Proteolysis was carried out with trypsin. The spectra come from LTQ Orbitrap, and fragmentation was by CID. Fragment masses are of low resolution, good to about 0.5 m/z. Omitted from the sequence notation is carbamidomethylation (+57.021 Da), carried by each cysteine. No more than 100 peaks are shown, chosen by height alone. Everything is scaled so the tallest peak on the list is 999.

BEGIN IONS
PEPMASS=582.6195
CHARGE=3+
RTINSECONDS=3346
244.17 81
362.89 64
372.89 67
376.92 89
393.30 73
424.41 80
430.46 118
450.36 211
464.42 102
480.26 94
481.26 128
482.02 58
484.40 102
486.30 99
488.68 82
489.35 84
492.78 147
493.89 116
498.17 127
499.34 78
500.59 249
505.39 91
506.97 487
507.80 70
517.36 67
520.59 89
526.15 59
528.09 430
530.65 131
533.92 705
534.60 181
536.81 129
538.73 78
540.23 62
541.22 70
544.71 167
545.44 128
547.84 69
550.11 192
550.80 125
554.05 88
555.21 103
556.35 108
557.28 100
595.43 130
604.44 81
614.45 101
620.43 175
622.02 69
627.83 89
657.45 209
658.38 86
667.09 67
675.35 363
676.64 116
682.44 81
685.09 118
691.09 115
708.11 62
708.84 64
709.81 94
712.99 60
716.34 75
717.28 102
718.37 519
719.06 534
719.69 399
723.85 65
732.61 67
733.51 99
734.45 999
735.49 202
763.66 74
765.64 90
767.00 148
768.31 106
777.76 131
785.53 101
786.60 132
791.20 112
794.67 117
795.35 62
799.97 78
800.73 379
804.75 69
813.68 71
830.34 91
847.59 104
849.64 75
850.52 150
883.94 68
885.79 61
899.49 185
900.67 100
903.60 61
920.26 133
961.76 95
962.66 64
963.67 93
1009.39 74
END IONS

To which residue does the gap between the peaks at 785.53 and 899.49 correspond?
Gap of 113.96 observed, consistent with residue mass 114.04 for asparagine (N).

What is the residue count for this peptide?
The peptide has 16 residues.

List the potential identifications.
ASGKEALQNINDQSDR (very strong)

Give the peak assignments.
[(393.30, "b8^2"), (424.41, "y7^2"), (450.36, "b9^2"), (481.26, "y8^2"), (505.39, "y4"), (506.97, "b10^2"), (545.44, "y9^2"), (620.43, "y5"), (657.45, "b7"), (658.38, "b7+i"), (716.34, "y6-18"), (734.45, "y6"), (735.49, "y6+i"), (785.53, "b8"), (786.60, "b15^2"), (794.67, "y14^2"), (847.59, "y7"), (899.49, "b9"), (900.67, "b9+i")]

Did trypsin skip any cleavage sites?
Yes: after K4 (1 in all).

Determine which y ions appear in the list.
y4, y5, y6, y7, y8, y9 and y14.

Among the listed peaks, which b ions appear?
b7, b8, b9, b10 and b15.